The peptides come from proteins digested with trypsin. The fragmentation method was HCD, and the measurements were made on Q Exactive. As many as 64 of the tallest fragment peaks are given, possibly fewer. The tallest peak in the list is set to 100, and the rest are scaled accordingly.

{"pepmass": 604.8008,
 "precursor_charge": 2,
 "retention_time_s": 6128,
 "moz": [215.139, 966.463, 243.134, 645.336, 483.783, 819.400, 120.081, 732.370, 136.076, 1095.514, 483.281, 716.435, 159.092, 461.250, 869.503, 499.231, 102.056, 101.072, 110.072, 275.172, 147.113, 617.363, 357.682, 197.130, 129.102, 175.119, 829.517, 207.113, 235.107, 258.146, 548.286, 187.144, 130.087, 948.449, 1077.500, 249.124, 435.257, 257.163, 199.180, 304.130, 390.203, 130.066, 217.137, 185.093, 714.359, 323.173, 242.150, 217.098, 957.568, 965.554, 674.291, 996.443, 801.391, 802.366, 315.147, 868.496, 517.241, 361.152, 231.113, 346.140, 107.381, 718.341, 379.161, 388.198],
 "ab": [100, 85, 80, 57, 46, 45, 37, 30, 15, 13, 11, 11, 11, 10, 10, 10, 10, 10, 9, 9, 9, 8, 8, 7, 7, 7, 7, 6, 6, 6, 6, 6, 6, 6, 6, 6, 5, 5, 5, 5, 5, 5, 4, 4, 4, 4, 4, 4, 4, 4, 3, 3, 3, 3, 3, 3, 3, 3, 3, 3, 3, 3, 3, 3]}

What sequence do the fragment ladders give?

Precursor m/z 604.8008 at 2+ works out to 1207.587 Da neutral mass.

y ladder, read from the C-terminal end, beginning with water plus a proton (19.018):
y1 147.113: +128.095 = K
y2 275.172: +128.059 = Q
y3 461.250: +186.078 = W
y4 548.286: +87.036 = S
y5 645.336: +97.050 = P
y6 732.370: +87.034 = S
y7 819.400: +87.030 = S
y8 966.463: +147.063 = F
y9 1095.514: +129.051 = E
Last y -> MH+ (whole peptide): 113.08 = L/I

Reading the b ions from the N-terminus, with a proton (1.007) as the start:
b2 243.134: +242.127 = a gap that may be E + L/I, or K + N (this step gives no order)
b3 390.203: +147.069 = F

LEFSSPSWQK matches; calculated mass 1207.587 Da. The ladders do not distinguish L from I.

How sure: 0.99
Annotated peaks: a_2 (215.139); y_8 (966.463); b_2 (243.134); y_5 (645.336); y_7 (819.400); imm. F (120.081); y_6 (732.370); y_9 (1095.514); imm. W (159.092); y_3 (461.250); int(PSWQ) (499.231); imm. E (102.056); imm. Q (101.072); y_2 (275.172); y_1 (147.113); y_6-18^2+ (357.682); y_1-18 (129.102); int(FS-28) (207.113); int(FS) (235.107); y_2-17 (258.146); y_4 (548.286); y_1-17 (130.087); y_9-18 (1077.500); y_2-18 (257.163); b_3 (390.203); int(SP) (185.093); y_6-18 (714.359); y_5^2+ (323.173); int(FS-18) (217.098); y_7-18 (801.391); int(WQ) (315.147)